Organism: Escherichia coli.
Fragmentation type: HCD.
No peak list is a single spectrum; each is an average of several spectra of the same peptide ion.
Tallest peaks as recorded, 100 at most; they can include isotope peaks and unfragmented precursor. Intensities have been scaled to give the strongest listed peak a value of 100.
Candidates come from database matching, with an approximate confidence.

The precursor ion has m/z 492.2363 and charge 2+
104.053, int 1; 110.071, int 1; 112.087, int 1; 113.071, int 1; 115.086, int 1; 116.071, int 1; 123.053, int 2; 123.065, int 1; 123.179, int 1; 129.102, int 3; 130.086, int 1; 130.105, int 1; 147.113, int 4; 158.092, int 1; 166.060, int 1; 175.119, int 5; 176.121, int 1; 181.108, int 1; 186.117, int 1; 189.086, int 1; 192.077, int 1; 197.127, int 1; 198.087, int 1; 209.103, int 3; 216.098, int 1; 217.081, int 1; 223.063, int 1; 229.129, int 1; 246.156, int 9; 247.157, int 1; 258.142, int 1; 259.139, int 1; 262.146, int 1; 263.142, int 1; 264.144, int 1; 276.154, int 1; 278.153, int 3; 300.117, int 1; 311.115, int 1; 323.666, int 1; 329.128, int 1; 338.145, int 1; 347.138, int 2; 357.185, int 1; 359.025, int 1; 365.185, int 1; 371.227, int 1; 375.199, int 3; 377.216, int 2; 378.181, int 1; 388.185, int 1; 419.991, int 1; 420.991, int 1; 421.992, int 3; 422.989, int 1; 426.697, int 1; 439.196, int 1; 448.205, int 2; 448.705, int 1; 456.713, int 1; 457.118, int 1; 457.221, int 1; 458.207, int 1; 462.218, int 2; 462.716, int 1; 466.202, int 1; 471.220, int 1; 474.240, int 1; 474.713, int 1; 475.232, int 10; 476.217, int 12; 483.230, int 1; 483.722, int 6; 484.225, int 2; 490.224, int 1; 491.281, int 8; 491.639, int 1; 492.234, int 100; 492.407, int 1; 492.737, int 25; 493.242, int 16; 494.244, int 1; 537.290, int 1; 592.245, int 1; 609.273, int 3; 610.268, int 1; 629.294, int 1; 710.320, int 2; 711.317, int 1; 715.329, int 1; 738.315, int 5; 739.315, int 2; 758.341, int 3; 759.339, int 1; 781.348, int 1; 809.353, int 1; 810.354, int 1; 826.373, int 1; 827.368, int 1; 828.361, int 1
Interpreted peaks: 175.119 [y1 +R], 246.156 [y2 +A], 375.199 [y3 +E], 490.224 [y4 +D], 323.666 [y5++ +R], 388.185 [y6++ +E], 456.713 [y7++ +H], 209.103 [b2 +AH], 338.145 [b3 +E], 609.273 [b5 +RD], 738.315 [b6 +E], 809.353 [b7 +A], 158.092 [y1-NH3], 229.129 [y2-NH3], 357.185 [y3-H2O], 629.294 [y5-NH3], 758.341 [y6-NH3], 448.205 [y7-NH3++], 592.245 [b5-NH3], 181.108 [a2], 710.320 [a6], 781.348 [a7], 483.230 [parent-H2O++], 483.722 [parent-NH3++], 492.234 [parent++], 110.071 [imm. H], 112.087 [imm. R-NH3], 176.121 [y1 M+1], 247.157 [y2 M+1], 448.705 [y7-NH3++ M+1], 484.225 [parent-NH3++ M+1], 492.737 [parent++ M+1], 493.242 [parent++ M+2], 610.268 [b5 M+1], 711.317 [a6 M+1], 739.315 [b6 M+1], 759.339 [y6-NH3 M+1], 810.354 [b7 M+1]
Shortlist:
  AHERDEAR	99%
Mods: none | Formula: C38H62N16O15 | Share of listed intensity explained: 71% | Bonds covered: 7 of 7 | Order not fixed by the main ion series: none